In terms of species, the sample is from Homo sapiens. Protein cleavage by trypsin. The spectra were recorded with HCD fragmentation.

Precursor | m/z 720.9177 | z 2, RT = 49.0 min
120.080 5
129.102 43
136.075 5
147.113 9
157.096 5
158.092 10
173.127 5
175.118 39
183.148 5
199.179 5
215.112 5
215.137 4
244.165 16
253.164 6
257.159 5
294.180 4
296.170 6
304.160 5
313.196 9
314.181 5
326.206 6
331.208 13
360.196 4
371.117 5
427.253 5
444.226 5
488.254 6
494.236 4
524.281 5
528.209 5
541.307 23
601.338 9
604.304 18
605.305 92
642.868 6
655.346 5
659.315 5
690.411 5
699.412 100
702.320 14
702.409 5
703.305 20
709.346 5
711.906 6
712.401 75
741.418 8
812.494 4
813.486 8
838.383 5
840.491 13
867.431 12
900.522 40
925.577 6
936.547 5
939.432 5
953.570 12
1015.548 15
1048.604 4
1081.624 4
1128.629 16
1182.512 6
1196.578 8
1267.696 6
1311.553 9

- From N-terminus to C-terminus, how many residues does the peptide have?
  Its length is 12 residues.

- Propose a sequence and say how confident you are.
  1) [+43.0058]-LRLDSIVIQQGR, very strong

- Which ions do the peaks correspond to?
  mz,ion
712.401,precursor-NH3 2+
129.102,a1
900.522,y8
175.118,y1
541.307,b4
1128.629,y10
1015.548,y9
840.491,b7
953.570,b8
158.092,y1-NH3
601.338,y5
313.196,b2
741.418,b6
813.486,y7
642.868,y11 2+
1267.696,y11-NH3
925.577,a8
488.254,y4
296.170,b2-NH3
711.906,precursor-H2O 2+
157.096,b1
524.281,b4-NH3
936.547,b8-NH3
215.112,y2-NH3
812.494,a7
360.196,y3
1081.624,b9

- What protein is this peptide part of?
  SWI/SNF-related matrix-associated actin-dependent regulator of chromatin subfamily A member 5 (SMARCA5, O60264), residues 625 to 636; number of other genes with the same peptide: 1.

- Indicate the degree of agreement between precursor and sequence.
  The m/z should be 720.9177 in theory, so the error is 0.0 ppm.